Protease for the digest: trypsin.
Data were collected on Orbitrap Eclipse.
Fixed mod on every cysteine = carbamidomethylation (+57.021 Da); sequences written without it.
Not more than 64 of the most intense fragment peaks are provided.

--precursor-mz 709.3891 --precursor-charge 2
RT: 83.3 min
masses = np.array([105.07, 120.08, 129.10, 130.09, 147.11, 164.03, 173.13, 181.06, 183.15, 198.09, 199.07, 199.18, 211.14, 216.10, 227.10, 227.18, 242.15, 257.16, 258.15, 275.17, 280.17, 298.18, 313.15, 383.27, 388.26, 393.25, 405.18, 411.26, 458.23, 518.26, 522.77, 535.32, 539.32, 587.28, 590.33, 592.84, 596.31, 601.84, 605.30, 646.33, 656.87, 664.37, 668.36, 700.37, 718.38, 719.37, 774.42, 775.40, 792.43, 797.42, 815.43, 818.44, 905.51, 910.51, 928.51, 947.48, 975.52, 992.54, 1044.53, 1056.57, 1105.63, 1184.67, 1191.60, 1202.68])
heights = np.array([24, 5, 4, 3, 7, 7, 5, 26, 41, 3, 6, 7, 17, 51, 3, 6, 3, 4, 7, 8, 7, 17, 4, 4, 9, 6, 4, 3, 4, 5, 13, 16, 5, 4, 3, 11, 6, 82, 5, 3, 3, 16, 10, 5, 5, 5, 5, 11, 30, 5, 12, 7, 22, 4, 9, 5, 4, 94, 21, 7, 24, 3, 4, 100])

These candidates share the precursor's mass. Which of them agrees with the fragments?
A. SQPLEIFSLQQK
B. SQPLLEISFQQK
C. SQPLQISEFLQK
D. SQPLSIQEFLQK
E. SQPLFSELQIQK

D

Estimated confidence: confident
Matched peaks: 120.08 F immonium, 129.10 y1-H2O, 130.09 y1-NH3, 147.11 y1, 183.15 int(PL-CO), 198.09 b2-H2O, 199.07 b2-NH3, 211.14 int(PL), 216.10 b2, 242.15 int(IQ), 257.16 y2-H2O, 258.15 y2-NH3, 275.17 y2, 280.17 int(PLS-H2O), 298.18 int(PLS), 313.15 b3, 388.26 y3, 405.18 int(QEF), 411.26 int(PLSI), 458.23 int(SIQE), 518.26 int(IQEF), 535.32 y4, 539.32 int(PLSIQ), 592.84 y10-H2O^2+, 601.84 y10^2+, 656.87 y11-H2O^2+, 664.37 y5, 668.36 int(PLSIQE), 774.42 y6-H2O, 775.40 y6-NH3, 792.43 y6, 905.51 y7, 975.52 y8-NH3, 992.54 y8, 1105.63 y9, 1184.67 y10-H2O, 1202.68 y10